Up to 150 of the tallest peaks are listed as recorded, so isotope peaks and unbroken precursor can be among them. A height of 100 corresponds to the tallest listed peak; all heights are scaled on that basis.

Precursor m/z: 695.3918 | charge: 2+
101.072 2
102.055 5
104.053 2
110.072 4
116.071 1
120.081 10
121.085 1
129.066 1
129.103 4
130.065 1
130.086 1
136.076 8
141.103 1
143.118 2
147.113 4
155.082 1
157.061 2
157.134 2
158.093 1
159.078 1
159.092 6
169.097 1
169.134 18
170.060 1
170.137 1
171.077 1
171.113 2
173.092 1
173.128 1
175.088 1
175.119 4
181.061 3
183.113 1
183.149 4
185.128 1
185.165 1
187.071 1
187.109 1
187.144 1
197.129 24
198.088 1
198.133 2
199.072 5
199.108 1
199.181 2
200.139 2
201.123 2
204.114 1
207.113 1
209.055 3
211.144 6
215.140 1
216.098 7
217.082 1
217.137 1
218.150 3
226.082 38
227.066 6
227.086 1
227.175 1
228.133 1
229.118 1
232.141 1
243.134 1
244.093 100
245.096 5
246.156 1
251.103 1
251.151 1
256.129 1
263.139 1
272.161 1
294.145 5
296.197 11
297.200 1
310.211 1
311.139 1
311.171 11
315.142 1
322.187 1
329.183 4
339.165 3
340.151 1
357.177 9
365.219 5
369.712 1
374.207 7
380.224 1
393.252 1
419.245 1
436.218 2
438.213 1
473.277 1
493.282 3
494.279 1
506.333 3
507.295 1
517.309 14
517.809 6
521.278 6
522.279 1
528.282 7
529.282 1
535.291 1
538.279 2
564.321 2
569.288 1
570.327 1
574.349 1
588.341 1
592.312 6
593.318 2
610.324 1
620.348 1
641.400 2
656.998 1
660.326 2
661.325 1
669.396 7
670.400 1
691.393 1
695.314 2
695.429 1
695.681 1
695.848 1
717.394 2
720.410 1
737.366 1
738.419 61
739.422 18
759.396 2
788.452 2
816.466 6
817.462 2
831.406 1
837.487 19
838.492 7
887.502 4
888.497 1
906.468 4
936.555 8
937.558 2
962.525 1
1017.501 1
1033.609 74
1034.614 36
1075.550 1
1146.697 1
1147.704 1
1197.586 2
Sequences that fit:
* ENIPVVPLYFAK (confidence 99%)
Modified residues: none
Molecular formula: C68H104N14O17
Calculated mass: 1388.7704 Da
Precursor mass error: -1.0 ppm
Bonds covered: 9 of 11
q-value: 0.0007
Measured neutral mass: 1388.769 Da
Order taken from the database: E1-N2, P7-L8
Marked peaks: a1 (102.06), immonium F (120.08), immonium F M+1 (121.09), y1-H2O (129.10), y1-NH3 (130.09), immonium Y (136.08), y1 (147.11), int(PV-CO) (169.13), int(PV-CO) M+1 (170.14), int(IP-CO) (183.15), int(PV) (197.13), int(PV) M+1 (198.13), y2-H2O (200.14), y2-NH3 (201.12), int(IP) (211.14), a2 (216.10), y2 (218.15), b2-H2O (226.08), b2-NH3 (227.07), b2-H2O M+1 (227.09), int(NI) (228.13), b2 (244.09), b2 M+1 (245.10), int(PVV) (296.20), int(PVV) M+1 (297.20), int(IPV) (310.21), int(YF) (311.14), a3 (329.18), b3-H2O (339.17), b3-NH3 (340.15), b3 (357.18), y3 (365.22), y6(2+) (369.71), int(PLY) (374.21), int(PVVP) (393.25), y7(2+) (419.25), b4-H2O (436.22), int(VPLY) (473.28), int(PVVPL) (506.33), y9(2+) (517.31), y9(2+) M+1 (517.81), int(PLYF) (521.28), int(PLYF) M+1 (522.28), y4 (528.28), y4 M+1 (529.28), b5-H2O (535.29), int(PLYFA) (592.31), int(PLYFA) M+1 (593.32), int(PVVPLY) (669.40), int(PVVPLY) M+1 (670.40), y6 (738.42), y6 M+1 (739.42), y7 (837.49), y7 M+1 (838.49), y8 (936.56), y8 M+1 (937.56), y9 (1033.61), y9 M+1 (1034.61), y10 (1146.70), y10 M+1 (1147.70)

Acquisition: The sample under study is from Methylocystis hydrogenophila. Sample conditions: strain: SC2; material: cells. Protease for the digest: trypsin. Instrument = Q Exactive.